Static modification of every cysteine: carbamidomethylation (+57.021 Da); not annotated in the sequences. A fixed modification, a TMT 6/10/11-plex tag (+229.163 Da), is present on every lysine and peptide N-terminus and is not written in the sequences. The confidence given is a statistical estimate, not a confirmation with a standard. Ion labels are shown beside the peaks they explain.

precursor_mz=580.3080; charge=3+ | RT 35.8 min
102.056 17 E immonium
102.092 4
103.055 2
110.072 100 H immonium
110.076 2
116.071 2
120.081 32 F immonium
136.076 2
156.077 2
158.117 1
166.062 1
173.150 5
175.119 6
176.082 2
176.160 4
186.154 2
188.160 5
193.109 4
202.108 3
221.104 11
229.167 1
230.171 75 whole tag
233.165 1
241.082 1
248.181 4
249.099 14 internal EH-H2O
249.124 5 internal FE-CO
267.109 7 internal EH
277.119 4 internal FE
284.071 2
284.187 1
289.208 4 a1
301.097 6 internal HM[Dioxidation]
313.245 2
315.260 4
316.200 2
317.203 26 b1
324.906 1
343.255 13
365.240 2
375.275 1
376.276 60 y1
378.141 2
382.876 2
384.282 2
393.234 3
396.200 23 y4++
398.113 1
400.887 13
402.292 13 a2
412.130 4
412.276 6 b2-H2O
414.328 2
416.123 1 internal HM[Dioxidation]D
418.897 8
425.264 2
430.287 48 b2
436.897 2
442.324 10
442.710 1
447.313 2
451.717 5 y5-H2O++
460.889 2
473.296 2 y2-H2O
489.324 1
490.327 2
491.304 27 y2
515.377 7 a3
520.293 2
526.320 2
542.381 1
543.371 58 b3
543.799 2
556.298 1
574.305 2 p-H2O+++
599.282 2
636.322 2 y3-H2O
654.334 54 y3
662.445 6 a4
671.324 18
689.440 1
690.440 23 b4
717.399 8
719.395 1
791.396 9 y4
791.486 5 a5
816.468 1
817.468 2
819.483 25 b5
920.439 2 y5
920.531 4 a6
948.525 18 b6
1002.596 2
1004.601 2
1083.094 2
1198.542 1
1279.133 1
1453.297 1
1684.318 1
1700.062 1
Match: SIIFEEHM[Dioxidation]DK - 90%
Calculated mass: 1737.9013 Da
Error: +0.5 ppm
Share of listed intensity explained: 77%
Bonds covered: 9 of 9
Protein match: 3-hydroxyisobutyryl-CoA hydrolase, mitochondrial (Hibch, Q8QZS1)
Position in protein: 257-266
Protein's organism: Mus musculus
Precursor neutral mass: 1737.902 Da
Order not shown by the fragments: none

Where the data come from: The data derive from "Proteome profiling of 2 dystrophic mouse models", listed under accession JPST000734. The sample originates from Mus musculus. Conditions of this sample: strain: C57BL/6 background; material: tibialis anterior muscle; health: mixed: healthy and Duchenne muscular dystrophy models; time: 80 weeks of age; multiplexed genotypes: wild type, mdx, mdx52 (3 mice each); fraction: IEF fraction 61. The peptides come from proteins digested with trypsin. Which instrument and fragmentation? Q Exactive and HCD.